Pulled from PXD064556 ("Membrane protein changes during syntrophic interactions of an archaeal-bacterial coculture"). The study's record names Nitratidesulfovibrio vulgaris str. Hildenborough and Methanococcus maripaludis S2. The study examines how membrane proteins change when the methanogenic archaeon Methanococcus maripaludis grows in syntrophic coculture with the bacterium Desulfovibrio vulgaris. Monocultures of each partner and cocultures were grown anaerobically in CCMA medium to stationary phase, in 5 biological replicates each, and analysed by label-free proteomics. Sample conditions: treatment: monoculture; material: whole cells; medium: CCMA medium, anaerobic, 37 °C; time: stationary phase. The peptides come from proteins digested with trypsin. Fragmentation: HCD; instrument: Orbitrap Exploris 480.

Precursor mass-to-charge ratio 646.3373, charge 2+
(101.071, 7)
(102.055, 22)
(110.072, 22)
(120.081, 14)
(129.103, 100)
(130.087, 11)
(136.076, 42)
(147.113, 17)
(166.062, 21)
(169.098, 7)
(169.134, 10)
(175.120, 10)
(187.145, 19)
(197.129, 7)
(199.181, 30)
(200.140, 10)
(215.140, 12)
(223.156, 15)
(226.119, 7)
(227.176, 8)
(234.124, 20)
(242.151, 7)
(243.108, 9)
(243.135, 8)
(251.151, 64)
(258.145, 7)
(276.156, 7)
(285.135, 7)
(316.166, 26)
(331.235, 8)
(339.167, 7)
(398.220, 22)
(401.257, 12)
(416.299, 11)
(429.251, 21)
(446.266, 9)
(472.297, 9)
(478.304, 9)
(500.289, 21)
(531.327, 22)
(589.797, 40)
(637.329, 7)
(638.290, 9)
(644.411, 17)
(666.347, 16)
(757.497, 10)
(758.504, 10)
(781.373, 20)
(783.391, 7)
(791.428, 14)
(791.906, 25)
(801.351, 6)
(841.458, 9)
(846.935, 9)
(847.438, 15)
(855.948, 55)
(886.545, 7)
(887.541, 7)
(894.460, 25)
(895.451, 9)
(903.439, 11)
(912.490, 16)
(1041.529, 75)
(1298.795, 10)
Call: LHFLDGYGLEK
Chance of being right: 99%
Elemental formula: C61H90N14O17 | Calculated monoisotopic mass: 1290.6608 Da | Precursor error: -0.6 ppm | Explained intensity: 49% | Backbone bonds with an ion: 9 of 10 | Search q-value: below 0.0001 | From protein: dolichyl-phosphooligosaccharide-protein glycotransferase (MMP1424, Q6LXC8) | Location: 810-820 | Observed mass: 1290.660 Da
Interpreted peaks: 102.055 (immonium E); 110.072 (immonium H); 120.081 (immonium F); 129.103 (y_1-H2O+); 130.087 (y_1-NH3+); 136.076 (immonium Y); 147.113 (y_1+); 223.156 (a_2+); 251.151 (b_2+); 258.145 (y_2-H2O+); 276.156 (y_2+); 398.220 (b_3+); 446.266 (y_4+); 589.797 (y_10++); 637.329 (precursor-H2O++); 666.347 (y_6+); 781.373 (y_7+); 894.460 (y_8+); 903.439 (b_8+); 1041.529 (y_9+)
Probable second peptide in the scan: AKDTYEAEEDKPVTLEIIDKIR [z=4] - 175.120 (y_1+); 200.140 (b_2+); 416.299 (y_3+); 531.327 (y_4+); 644.411 (y_5+); 757.497 (y_6+)